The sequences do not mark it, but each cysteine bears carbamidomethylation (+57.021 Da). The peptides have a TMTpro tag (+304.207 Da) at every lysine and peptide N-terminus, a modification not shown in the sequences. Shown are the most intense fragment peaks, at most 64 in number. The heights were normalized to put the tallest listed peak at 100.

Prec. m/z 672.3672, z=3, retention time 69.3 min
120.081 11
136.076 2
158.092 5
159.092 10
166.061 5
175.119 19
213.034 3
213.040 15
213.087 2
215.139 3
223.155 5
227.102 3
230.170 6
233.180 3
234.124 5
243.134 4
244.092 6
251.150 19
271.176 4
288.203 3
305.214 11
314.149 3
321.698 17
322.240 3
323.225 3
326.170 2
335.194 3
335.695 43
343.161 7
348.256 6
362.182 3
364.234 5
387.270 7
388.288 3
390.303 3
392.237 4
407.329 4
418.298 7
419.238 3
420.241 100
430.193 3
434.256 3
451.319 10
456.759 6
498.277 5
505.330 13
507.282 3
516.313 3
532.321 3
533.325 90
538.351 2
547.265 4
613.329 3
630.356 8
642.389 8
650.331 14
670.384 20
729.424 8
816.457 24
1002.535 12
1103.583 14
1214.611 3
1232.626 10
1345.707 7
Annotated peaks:
mz,ion
175.119,y1 +R
288.203,y2 +L
387.270,y3 +V
516.313,y4 +E
630.356,y5 +N
729.424,y6 +V
816.457,y7 +S
1002.535,y8 +W
1103.583,y9 +T
1232.626,y10 +E
1345.707,y11 +L
420.241,b1 +D
533.325,b2 +I
670.384,b3 +H
335.695,b3(2+)
392.237,b4(2+) +L
456.759,b5(2+) +E
507.282,b6(2+) +T
158.092,y1-NH3
271.176,y2-NH3
613.329,y5-NH3
1214.611,y10-H2O
498.277,b6-H2O(2+)
505.330,a2
642.389,a3
215.139,int LE-CO
223.155,int IH-CO
243.134,int LE
244.092,int NE
251.150,int IH
343.161,int VNE
364.234,int IHL
430.193,int SVNE
159.092,immonium W
305.214,intact tag
Putative peptide: DIHLETWSVNEVLR
Est. probability: 0.99
Calculated mass: 2014.0808 Da
Matched intensity: 77%
Cleavages seen: 13 of 13
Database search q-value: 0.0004
Source protein: Autophagy related 2A (Atg2a, A0A8I6A310)
Residues: 51-64
Protein's organism: Rattus norvegicus
Measured neutral mass: 2014.080 Da
Order not fixed by the main ion series: none

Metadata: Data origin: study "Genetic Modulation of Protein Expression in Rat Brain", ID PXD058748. Organism: Rattus norvegicus. Recorded for this sample: material: whole brain. The digest was prepared with trypsin. Spectra from Orbitrap Fusion, fragmentation method HCD.